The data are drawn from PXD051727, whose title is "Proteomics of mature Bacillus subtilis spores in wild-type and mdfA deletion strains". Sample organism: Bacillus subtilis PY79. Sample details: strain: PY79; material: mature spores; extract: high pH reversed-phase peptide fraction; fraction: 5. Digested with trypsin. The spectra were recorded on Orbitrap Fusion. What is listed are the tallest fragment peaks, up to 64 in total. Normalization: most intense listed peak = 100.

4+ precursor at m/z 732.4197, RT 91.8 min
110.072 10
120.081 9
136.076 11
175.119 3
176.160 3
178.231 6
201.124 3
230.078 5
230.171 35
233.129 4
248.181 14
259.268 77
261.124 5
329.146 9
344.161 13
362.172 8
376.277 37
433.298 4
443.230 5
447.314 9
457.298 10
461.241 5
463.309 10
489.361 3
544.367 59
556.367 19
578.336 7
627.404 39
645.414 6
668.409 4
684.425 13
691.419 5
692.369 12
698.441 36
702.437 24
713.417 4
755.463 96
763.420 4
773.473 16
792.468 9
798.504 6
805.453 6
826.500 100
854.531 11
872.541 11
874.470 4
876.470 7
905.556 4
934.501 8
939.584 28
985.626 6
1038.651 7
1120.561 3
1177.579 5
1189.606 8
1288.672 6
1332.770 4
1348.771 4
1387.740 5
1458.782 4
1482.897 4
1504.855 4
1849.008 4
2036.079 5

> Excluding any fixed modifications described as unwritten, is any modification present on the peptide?
Yes, the peptide carries a TMT 6/10/11-plex tag on the N-terminus and a TMT 6/10/11-plex tag on K26.

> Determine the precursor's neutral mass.
That works out to 2925.650 Da: (m/z − 1.00728) × 4.

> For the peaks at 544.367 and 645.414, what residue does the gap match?
Gap 101.047: threonine (T), residue mass 101.048.

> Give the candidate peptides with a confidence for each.
(tmt)-GAVVAAGAIVVNDVEPYTVVAGTPAK(tmt) - 0.99

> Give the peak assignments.
136.076: Y immonium | 201.124: internal TV | 230.078: internal ND | 230.171: cleaved tag | 233.129: internal PY-CO | 261.124: internal PY | 329.146: internal VND | 344.161: internal PYT-H2O | 362.172: internal PYT | 376.277: y1 | 447.314: y2 | 457.298: b3 | 461.241: internal PYTV | 544.367: y3 | 556.367: b4 | 627.404: b5 | 645.414: y4 | 684.425: y5-H2O | 698.441: b6 | 702.437: y5 | 755.463: b7 | 773.473: y6 | 798.504: a8 | 826.500: b8 | 854.531: y7-H2O | 872.541: y7 | 939.584: b9 | 1038.651: b10 | 1332.770: y11 | 1348.771: b13-H2O

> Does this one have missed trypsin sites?
No, none.

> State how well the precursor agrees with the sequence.
By calculation the m/z is 732.4218, which means an error of -2.9 ppm.

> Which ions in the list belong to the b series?
b3, b4, b5, b6, b7, b8, b9 and b10.

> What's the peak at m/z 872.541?
The peak at m/z 872.541 is the ion y7, which here means the last 7 residues (VAGTPAK), charge 1+.